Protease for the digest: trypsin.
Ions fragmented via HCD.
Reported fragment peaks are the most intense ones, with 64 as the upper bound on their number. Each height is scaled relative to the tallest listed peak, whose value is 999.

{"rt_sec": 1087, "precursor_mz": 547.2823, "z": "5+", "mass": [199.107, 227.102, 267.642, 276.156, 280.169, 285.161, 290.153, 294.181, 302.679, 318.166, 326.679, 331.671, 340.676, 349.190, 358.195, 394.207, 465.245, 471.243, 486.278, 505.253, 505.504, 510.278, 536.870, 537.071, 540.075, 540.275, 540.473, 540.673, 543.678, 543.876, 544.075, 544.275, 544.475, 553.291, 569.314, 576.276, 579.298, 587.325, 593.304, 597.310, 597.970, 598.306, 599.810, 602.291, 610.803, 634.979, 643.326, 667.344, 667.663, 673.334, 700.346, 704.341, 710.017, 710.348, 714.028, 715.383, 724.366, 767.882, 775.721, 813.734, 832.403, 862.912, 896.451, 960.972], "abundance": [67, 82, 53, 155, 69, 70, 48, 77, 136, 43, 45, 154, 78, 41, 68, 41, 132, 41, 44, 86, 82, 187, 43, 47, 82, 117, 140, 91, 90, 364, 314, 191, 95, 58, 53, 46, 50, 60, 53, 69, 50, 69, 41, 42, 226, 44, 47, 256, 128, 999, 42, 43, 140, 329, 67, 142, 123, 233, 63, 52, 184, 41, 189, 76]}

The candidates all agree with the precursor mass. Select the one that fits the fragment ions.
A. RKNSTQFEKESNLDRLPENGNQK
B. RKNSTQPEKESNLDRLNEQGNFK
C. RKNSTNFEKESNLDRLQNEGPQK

Pick B, RKNSTQPEKESNLDRLNEQGNFK.

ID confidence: 99%
Peak labels: 199.107 -> int. PE-CO, 227.102 -> int. PE, 285.161 -> b5-H2O^2+, 294.181 -> y2, 349.190 -> b6-H2O^2+, 358.195 -> b6^2+, 465.245 -> y4, 471.243 -> b8^2+, 486.278 -> b4, 543.678 -> parent-H2O^5+, 543.876 -> parent-NH3^5+, 544.075 -> parent-NH3^5+ iso1, 544.275 -> parent-NH3^5+ iso2, 544.475 -> parent-NH3^5+ iso3, 553.291 -> y9^2+, 569.314 -> b5-H2O, 576.276 -> y5-NH3, 587.325 -> b5, 593.304 -> y5, 597.970 -> y15^3+, 598.306 -> y15^3+ iso1, 599.810 -> b10^2+, 602.291 -> y10-NH3^2+, 610.803 -> y10^2+, 643.326 -> b11^2+, 667.344 -> y11^2+, 673.334 -> y17^3+, 700.346 -> b12^2+, 704.341 -> y6-H2O, 714.028 -> b18^3+, 715.383 -> b6, 724.366 -> y12^2+, 767.882 -> y13^2+, 775.721 -> b20^3+, 813.734 -> b21^3+, 832.403 -> y14^2+, 896.451 -> y15^2+, 960.972 -> y16^2+